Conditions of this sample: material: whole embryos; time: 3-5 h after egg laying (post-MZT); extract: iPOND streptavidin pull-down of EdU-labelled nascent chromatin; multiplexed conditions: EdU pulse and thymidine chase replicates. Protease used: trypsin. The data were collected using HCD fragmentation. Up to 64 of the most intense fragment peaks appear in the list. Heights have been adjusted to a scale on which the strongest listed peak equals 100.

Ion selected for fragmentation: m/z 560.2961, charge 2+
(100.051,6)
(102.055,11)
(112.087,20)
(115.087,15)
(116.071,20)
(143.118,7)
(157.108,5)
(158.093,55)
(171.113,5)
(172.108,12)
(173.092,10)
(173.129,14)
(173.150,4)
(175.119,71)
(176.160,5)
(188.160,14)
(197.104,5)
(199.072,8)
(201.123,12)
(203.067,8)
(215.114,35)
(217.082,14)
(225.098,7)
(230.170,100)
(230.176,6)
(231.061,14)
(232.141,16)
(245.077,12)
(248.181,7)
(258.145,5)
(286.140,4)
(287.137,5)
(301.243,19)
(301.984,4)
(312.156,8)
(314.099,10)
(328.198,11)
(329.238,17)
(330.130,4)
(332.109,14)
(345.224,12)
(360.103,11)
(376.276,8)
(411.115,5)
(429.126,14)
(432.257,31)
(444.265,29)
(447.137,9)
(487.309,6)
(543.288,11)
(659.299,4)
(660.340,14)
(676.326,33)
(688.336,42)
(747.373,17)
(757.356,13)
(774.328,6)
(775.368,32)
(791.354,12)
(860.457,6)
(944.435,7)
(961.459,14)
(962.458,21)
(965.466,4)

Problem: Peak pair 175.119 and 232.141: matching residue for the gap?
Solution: The match is glycine (G): gap 57.022, residue mass 57.021.

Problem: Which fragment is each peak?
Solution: 175.119 [y1 +R]; 232.141 [y2 +G]; 345.224 [y3 +L]; 432.257 [y4 +S]; 676.326 [y6 +DE]; 791.354 [y7 +D]; 329.238 [b1 +[TMT6plex]-V]; 444.265 [b2 +D]; 688.336 [b4 +DE]; 775.368 [b5 +S]; 157.108 [y1-H2O]; 158.093 [y1-NH3]; 215.114 [y2-NH3]; 328.198 [y3-NH3]; 543.288 [y5-H2O]; 659.299 [y6-NH3]; 774.328 [y7-NH3]; 757.356 [b5-H2O]; 301.243 [a1]; 660.340 [a4]; 747.373 [a5]; 143.118 [internal LG-CO]; 171.113 [internal LG]; 173.129 [internal SL-CO]; 199.072 [internal ES-H2O]; 201.123 [internal SL]; 203.067 [internal DD-CO]; 217.082 [internal ES]; 231.061 [internal DD]; 245.077 [internal DE]; 258.145 [internal SLG]; 314.099 [internal DES-H2O]; 332.109 [internal DES]; 360.103 [internal DDE]; 447.137 [internal DDES]; 102.055 [immonium E]; 112.087 [immonium R-NH3]; 230.170 [cleaved tag]

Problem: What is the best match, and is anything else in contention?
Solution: [TMT6plex]-VDDESLGR (very high, 99%)

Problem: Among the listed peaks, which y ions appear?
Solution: y1, y2, y3, y4, y6 and y7.

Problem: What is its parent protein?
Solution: Pre-mRNA-processing-splicing factor 8 (Prp8, A1Z8U0), residues 1292 to 1299.